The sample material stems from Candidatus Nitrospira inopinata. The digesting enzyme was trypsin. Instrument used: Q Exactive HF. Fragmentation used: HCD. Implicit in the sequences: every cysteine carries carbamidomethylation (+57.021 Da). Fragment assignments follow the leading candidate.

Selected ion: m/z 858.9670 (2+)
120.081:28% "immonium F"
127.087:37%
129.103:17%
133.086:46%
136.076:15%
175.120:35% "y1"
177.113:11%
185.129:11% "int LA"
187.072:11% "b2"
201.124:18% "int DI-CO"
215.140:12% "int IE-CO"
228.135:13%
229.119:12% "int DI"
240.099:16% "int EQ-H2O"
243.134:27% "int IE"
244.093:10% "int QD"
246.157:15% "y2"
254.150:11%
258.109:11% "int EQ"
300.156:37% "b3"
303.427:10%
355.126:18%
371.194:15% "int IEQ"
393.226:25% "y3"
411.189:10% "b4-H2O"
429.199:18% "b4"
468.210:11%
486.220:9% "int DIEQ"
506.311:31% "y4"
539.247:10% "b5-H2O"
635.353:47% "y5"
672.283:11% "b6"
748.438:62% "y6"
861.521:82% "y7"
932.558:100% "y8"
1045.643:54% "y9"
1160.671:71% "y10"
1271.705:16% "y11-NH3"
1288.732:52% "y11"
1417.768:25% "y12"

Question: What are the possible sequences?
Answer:
1. ADIEQDLALLEIFAR (confidence 99%)

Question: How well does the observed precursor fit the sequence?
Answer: Theory gives m/z 858.9620; the error is then +5.8 ppm.

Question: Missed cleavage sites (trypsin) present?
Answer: None were missed.

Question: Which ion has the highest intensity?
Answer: The signal at m/z 932.558 is annotated y8: the last 8 residues (ALLEIFAR), charge 1+.

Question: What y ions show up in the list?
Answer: y1, y2, y3, y4, y5, y6, y7, y8, y9, y10, y11 and y12.